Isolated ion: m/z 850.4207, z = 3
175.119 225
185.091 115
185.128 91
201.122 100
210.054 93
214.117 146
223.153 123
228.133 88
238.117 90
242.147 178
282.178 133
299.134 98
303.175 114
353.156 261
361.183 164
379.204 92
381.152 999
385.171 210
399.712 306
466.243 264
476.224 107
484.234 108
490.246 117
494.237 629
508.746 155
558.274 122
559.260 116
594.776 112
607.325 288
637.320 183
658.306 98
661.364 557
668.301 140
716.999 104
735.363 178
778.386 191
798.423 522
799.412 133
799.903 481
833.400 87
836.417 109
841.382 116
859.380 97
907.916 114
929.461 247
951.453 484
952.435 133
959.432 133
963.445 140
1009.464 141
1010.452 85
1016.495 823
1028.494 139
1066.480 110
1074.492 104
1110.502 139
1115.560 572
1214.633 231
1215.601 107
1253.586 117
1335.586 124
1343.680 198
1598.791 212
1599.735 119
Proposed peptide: DGAHIIQTDPSAEVVSMHGTSIGAR, 99%
Chemical formula: C106H173N33O38S
Matched intensity: 65%
Protein: Proteasome subunit alpha type-1 (pas-6, O44156)
Position in protein: 140-164
Peak assignments: y1 (175.119), int PS (185.091), int SI (201.122), y3 (303.175), a4 (353.156), b4 (381.152), int PSAE (385.171), y8++ (399.712), a5 (466.243), b9++ (476.224), b5 (494.237), y10++ (508.746), b11-H2O++ (559.260), b6 (607.325), y7 (661.364), y8 (798.423), y16++ (799.903), b8 (836.417), y9 (929.461), b9 (951.453), y19-NH3++ (963.445), y10 (1016.495), y11 (1115.560), y12 (1214.633), y13 (1343.680), y16 (1598.791)

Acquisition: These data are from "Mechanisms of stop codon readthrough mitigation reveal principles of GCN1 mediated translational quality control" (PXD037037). Species in the dataset: Caenorhabditis elegans and Homo sapiens. Proteins were proteolysed with trypsin. The measurements used Q Exactive HF as the mass spectrometer and HCD for fragmentation.